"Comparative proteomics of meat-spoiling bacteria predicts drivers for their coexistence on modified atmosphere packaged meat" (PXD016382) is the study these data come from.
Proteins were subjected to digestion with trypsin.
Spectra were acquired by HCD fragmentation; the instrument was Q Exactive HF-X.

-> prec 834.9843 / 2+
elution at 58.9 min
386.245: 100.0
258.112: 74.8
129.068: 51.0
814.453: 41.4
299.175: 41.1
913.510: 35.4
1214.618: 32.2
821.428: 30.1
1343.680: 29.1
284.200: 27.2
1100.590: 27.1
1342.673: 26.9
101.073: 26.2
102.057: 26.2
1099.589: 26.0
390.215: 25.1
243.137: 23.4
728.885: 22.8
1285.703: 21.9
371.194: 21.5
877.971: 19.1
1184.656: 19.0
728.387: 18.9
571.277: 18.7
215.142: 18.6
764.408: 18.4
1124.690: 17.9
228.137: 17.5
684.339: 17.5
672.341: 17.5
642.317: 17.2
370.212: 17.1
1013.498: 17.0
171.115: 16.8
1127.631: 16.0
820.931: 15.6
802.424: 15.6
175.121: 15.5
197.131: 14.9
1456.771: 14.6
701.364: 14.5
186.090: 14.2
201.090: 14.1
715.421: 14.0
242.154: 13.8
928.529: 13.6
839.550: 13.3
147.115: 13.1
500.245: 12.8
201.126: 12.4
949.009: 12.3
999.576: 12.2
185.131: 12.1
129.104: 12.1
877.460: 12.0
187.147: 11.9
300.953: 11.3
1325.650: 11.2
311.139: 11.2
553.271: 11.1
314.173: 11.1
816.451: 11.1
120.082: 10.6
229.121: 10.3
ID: AGLGM[Oxidation]VDGIVQLIPAAK - 0.90
Modified residues: oxidation on M5; Elemental formula: C74H129N19O22S; Calculated monoisotopic mass: 1667.9280 Da; Precursor mass error: +15.6 ppm; Share of listed intensity explained: 24%; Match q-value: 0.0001; Neutral mass: 1667.954 Da; Order not shown by the fragments: A1-G2, M5-V6, D7-I9, V10-I13, P14-A16
Fragment annotation: 147.115 y1, 386.245 y4, 839.550 y8, 1124.690 y11, 129.068 b2, 242.154 b3, 299.175 b4, 129.104 y1-H2O, 201.126 y2-NH3, 101.073 a2, 228.137 int GLG